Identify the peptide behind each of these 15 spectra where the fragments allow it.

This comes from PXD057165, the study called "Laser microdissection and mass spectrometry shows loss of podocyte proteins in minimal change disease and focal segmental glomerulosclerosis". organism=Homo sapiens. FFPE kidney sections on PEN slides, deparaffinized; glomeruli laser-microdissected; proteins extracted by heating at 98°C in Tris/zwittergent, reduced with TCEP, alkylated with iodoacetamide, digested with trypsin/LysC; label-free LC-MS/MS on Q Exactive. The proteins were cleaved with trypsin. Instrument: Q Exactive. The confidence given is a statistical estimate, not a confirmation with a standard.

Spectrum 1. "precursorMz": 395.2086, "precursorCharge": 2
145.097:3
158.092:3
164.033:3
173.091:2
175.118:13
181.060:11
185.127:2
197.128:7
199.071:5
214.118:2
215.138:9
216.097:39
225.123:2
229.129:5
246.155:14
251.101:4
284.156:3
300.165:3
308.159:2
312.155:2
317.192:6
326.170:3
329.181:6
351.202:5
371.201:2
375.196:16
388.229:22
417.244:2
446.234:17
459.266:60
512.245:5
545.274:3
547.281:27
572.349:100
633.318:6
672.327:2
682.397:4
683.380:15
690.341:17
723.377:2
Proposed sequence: ELTAEAR
Certainty: 0.99
Alternatives: nothing close
Protein's organism: Homo sapiens
Residues the ladder does not order: E1-L2
Interpreted peaks:
m/z 547.28: y5
m/z 446.23: y4
m/z 375.20: y3
m/z 246.16: y2
m/z 175.12: y1
m/z 215.14: a2
m/z 229.13: y2-NH3
m/z 326.17: b3-H2O
m/z 158.09: y1-NH3
m/z 225.12: b2-H2O

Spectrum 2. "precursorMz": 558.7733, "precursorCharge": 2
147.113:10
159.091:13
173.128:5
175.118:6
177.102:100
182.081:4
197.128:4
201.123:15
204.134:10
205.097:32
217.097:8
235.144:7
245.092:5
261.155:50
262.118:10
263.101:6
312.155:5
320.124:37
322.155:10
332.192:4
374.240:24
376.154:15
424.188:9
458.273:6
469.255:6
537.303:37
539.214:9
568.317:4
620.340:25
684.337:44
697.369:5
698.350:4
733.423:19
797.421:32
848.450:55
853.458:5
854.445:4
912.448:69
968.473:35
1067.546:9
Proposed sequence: GFDLM(+15.99)YIGGK
Certainty: 0.99
Alternatives: nothing close
Protein's organism: Homo sapiens
Residues the ladder does not order: G1-F2
Interpreted peaks:
m/z 177.10: a2
m/z 912.45: y8
m/z 848.45: y8-CH4SO
m/z 261.16: y3
m/z 684.34: y6
m/z 537.30: y5
m/z 320.12: b3
m/z 205.10: b2
m/z 797.42: y7
m/z 620.34: y6-CH4SO
m/z 374.24: y4
m/z 733.42: y7-CH4SO
m/z 376.15: int(DLM(+15.99))
m/z 204.13: y2
m/z 147.11: y1
m/z 539.21: int(DLM(+15.99)Y)
m/z 424.19: int(LM(+15.99)Y)
m/z 263.10: int(FD)

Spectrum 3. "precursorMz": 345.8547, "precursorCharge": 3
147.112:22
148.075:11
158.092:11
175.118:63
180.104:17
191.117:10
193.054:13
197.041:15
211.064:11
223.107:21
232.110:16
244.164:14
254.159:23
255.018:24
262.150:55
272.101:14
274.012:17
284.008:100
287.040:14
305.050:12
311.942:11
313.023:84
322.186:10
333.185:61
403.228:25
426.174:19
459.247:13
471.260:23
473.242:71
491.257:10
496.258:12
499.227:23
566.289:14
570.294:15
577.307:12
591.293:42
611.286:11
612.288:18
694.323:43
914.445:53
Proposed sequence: RPPPEHFR
Certainty: 0.90
Alternatives: nothing close
Protein's organism: Homo sapiens
Residues the ladder does not order: R1-P2, P3-E5
Interpreted peaks:
m/z 175.12: y1
m/z 254.16: b2
m/z 459.25: y3
m/z 577.31: b5
m/z 158.09: y1-NH3
m/z 322.19: y2

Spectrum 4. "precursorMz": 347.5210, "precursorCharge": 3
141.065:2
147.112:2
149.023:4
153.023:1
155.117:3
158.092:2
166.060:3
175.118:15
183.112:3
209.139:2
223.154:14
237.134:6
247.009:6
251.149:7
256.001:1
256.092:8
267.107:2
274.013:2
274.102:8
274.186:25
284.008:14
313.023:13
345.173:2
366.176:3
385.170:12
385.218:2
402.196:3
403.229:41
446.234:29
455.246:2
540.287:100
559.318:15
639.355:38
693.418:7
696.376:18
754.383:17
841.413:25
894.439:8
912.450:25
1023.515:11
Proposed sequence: KASDVHEVR
Certainty: 0.99
Alternatives: nothing close
Protein's organism: Homo sapiens
Residues the ladder does not order: none
Interpreted peaks:
m/z 540.29: y4
m/z 403.23: y3
m/z 639.36: y5
m/z 912.45: y8
m/z 841.41: y7
m/z 274.19: y2
m/z 754.38: y6
m/z 175.12: y1
m/z 385.17: b4-NH3
m/z 274.10: int(ASD)
m/z 894.44: y8-H2O
m/z 256.09: int(ASD-H2O)
m/z 237.13: int(VH)
m/z 183.11: b2-NH3
m/z 402.20: b4
m/z 366.18: int(VHE)
m/z 158.09: y1-NH3
m/z 385.22: y3-H2O
m/z 267.11: int(HE)
m/z 209.14: int(VH-CO)

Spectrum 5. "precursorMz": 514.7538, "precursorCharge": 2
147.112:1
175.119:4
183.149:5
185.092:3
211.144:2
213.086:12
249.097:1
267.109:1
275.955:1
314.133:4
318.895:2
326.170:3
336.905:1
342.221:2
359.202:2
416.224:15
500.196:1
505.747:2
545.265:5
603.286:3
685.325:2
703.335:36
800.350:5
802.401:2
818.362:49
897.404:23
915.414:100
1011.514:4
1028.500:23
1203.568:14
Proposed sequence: LPDTGEGPSR
Certainty: 0.99
Alternatives: nothing close
Protein's organism: Homo sapiens
Residues the ladder does not order: T4-G5, P8-S9
Interpreted peaks:
m/z 915.41: y9
m/z 818.36: y8
m/z 703.34: y7
m/z 897.40: y9-H2O
m/z 1028.50: parent
m/z 416.22: y4
m/z 213.09: int(PD)
m/z 545.27: y5
m/z 800.35: y8-H2O
m/z 183.15: a2
m/z 314.13: int(PDT)
m/z 175.12: y1
m/z 185.09: int(PS)
m/z 326.17: b3
m/z 211.14: b2
m/z 359.20: y3
m/z 685.33: y7-H2O
m/z 505.75: parent-H2O^2
m/z 500.20: int(PDTGE)

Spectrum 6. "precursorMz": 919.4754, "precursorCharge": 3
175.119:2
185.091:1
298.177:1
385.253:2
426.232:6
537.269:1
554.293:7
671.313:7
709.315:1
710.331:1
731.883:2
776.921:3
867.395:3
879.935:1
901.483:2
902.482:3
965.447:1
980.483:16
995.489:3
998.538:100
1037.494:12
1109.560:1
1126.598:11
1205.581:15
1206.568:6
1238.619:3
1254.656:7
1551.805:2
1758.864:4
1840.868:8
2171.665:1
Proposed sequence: GDQGTHLSALGPAPSLQQPPYQQPLR
Certainty: 0.90
Alternatives: nothing close
Protein's organism: Homo sapiens
Residues the ladder does not order: G1-L7, S8-A9, P12-A13, P14-L16, P20-Q23, P24-L25
Interpreted peaks:
m/z 998.54: y8
m/z 980.48: b10
m/z 1205.58: b13
m/z 1037.49: b11
m/z 1126.60: y9
m/z 554.29: int(PSLQQ)
m/z 1254.66: y10
m/z 426.23: int(PSLQ)
m/z 1758.86: b18
m/z 867.40: b9
m/z 175.12: y1
m/z 1551.81: y13
m/z 385.25: y3
m/z 901.48: y7
m/z 709.32: b7
m/z 879.94: b18^2
m/z 185.09: int(PS)
m/z 298.18: int(PSL)
m/z 1109.56: y9-NH3

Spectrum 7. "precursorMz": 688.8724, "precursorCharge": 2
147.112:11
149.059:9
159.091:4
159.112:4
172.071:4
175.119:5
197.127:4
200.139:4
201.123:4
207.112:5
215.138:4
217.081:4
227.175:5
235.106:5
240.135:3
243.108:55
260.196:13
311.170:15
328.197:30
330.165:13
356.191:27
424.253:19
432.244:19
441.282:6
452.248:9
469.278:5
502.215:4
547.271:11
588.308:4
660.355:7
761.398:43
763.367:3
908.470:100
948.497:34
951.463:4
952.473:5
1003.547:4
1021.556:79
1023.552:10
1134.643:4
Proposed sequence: AGNILFTLDGDIK
Certainty: 0.99
Alternatives: nothing close
Protein's organism: Homo sapiens
Residues the ladder does not order: A1-N3, G10-D11
Interpreted peaks:
m/z 908.47: y8
m/z 1021.56: y9
m/z 243.11: b3
m/z 761.40: y7
m/z 328.20: a4
m/z 356.19: b4
m/z 432.24: y4
m/z 330.17: int(TLD)
m/z 260.20: y2
m/z 147.11: y1
m/z 547.27: y5
m/z 452.25: b5-NH3
m/z 660.36: y6
m/z 441.28: a5
m/z 227.18: int(IL)
m/z 469.28: b5
m/z 172.07: int(GN)
m/z 1003.55: y9-H2O
m/z 1134.64: y10
m/z 215.14: int(TL)
m/z 197.13: int(TL-H2O)

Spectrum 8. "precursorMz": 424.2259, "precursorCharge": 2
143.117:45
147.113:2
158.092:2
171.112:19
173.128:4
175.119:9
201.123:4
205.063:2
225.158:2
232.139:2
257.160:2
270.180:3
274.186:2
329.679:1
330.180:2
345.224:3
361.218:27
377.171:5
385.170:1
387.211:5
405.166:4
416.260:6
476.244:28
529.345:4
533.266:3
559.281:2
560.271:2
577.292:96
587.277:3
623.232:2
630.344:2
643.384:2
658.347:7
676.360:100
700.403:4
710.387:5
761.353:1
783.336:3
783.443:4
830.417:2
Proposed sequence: M(+15.99)GNLALGR
Certainty: 0.90
Alternatives: nothing close
Protein's organism: Homo sapiens
Residues the ladder does not order: none
Interpreted peaks:
m/z 175.12: y1
m/z 416.26: y4
m/z 529.35: y5
m/z 700.40: y7
m/z 345.22: y3
m/z 232.14: y2
m/z 158.09: y1-NH3
m/z 643.38: y6
m/z 205.06: b2

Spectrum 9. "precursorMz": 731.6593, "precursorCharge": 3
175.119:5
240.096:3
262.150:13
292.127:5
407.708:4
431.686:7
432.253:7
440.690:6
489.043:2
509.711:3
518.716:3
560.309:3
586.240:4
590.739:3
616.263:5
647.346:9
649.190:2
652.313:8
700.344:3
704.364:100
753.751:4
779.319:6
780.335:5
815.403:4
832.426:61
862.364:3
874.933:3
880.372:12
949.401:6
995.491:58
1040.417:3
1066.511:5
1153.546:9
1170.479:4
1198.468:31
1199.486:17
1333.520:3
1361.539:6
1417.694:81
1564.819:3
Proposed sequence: ARDEGSYTC(+57.02)SAYQGSQAVSR
Certainty: 0.99
Alternatives: nothing close
Protein's organism: Homo sapiens
Residues the ladder does not order: A1-S6, A17-V18
Interpreted peaks:
m/z 704.36: y7
m/z 832.43: y8
m/z 995.49: y9
m/z 1198.47: b11
m/z 262.15: y2
m/z 880.37: b8
m/z 647.35: y6
m/z 1153.55: y11
m/z 432.25: y4
m/z 431.69: b8-H2O^2
m/z 440.69: b8^2
m/z 779.32: b7
m/z 1361.54: b12
m/z 175.12: y1
m/z 616.26: b6
m/z 1066.51: y10
m/z 292.13: int(YQ)
m/z 780.34: y14-H2O^2
m/z 1170.48: a11
m/z 407.71: y8-H2O^2
m/z 815.40: y8-NH3
m/z 862.36: b8-H2O
m/z 1040.42: b9
m/z 590.74: b11-H2O^2
m/z 560.31: y5

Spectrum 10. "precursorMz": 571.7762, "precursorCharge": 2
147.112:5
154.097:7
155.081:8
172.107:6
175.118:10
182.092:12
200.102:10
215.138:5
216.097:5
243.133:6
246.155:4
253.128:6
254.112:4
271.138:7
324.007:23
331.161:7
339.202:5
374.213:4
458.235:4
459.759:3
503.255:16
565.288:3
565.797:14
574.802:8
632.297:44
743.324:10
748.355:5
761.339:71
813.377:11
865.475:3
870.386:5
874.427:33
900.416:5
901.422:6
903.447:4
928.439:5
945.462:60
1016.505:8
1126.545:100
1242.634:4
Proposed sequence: IESPSGNPADR
Certainty: 0.90
Alternatives: nothing close
Protein's organism: Homo sapiens
Residues the ladder does not order: I1-E2, P4-N7, P8-D10
Interpreted peaks:
m/z 813.38: y8
m/z 175.12: y1
m/z 243.13: b2
m/z 900.42: y9
m/z 215.14: a2
m/z 458.24: y4

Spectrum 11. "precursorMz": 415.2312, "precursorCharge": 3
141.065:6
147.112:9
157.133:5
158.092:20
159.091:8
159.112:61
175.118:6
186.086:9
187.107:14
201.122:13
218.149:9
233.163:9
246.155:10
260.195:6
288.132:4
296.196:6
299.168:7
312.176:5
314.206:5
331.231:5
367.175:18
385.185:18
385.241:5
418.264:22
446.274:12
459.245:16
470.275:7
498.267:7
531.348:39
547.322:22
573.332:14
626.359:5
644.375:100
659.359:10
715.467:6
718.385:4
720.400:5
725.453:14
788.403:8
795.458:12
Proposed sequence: VKDLESLFHR
Certainty: 0.90
Alternatives: nothing close
Protein's organism: Homo sapiens
Residues the ladder does not order: V1-L4, S6-L7
Interpreted peaks:
m/z 158.09: y1-NH3
m/z 459.25: y3
m/z 659.36: y5
m/z 788.40: y6
m/z 175.12: y1
m/z 312.18: y2

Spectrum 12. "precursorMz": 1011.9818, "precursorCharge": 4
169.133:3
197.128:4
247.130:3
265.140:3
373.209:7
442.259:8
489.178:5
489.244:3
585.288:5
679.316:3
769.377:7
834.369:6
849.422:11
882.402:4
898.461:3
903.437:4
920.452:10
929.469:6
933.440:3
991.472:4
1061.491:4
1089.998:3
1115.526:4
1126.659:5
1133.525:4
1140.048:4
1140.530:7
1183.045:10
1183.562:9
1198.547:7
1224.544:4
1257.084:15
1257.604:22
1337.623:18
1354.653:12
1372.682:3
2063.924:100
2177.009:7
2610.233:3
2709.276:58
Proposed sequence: AHNQDLGLAGSC(+57.02)LPVFSTLPFAYC(+57.02)NIHQVC(+57.02)HYAQR
Certainty: 0.90
Alternatives: nothing close
Protein's organism: Homo sapiens
Residues the ladder does not order: A1-L6, G7-L8, S11-C12, P14-F16, S17-T18, P20-I26, C30-R35
Interpreted peaks:
m/z 2063.92: y16
m/z 1337.62: b13
m/z 1354.65: y22^2
m/z 849.42: b8
m/z 920.45: b9
m/z 1183.05: y19^2
m/z 1198.55: y9
m/z 2177.01: y17
m/z 834.37: y6
m/z 197.13: int(PV)
m/z 1061.49: y8
m/z 1224.54: b12
m/z 903.44: y22^3
m/z 1140.05: b22-H2O^2
m/z 679.32: b6
m/z 169.13: int(PV-CO)
m/z 933.44: y7
m/z 489.24: b10^2

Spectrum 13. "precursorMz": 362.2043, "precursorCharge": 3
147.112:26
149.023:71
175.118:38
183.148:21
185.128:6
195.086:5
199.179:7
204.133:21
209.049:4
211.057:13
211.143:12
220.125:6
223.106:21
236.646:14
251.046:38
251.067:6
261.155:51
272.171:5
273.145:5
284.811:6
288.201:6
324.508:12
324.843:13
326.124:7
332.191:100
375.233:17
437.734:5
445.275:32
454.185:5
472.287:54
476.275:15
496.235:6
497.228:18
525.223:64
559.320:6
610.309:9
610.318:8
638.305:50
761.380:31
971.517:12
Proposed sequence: LPLAEEEKR
Certainty: 0.70
Alternatives: something unlisted (0.30)
Interpreted peaks:
m/z 175.12: y1
m/z 761.38: y6
m/z 183.15: a2
m/z 324.84: y8^3 isotope
m/z 324.51: y8^3
m/z 211.14: b2
m/z 971.52: y8
m/z 437.73: y7^2

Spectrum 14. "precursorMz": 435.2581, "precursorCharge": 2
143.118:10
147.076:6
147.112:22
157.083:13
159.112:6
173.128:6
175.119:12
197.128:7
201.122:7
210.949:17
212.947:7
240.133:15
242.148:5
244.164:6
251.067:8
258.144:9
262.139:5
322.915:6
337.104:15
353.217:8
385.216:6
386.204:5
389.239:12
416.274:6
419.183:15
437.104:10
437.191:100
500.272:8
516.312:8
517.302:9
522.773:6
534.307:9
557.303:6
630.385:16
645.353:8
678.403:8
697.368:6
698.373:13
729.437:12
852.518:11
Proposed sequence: (-17.03)-QKLQLEK
Certainty: 0.55
Alternatives: something unlisted (0.45)
Interpreted peaks:
m/z 147.11: y1
m/z 630.39: y5
m/z 240.13: b2
m/z 389.24: y3
m/z 517.30: y4
m/z 258.14: y2-H2O
m/z 353.22: b3
m/z 500.27: y4-NH3

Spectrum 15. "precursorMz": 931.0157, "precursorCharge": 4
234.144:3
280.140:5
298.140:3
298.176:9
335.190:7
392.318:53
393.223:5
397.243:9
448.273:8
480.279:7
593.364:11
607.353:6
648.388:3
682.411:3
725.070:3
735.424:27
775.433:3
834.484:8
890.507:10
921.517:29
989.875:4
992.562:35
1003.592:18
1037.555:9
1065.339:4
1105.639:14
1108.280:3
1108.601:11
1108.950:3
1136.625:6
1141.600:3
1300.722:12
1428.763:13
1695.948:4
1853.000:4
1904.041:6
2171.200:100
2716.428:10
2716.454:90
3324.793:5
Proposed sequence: unassigned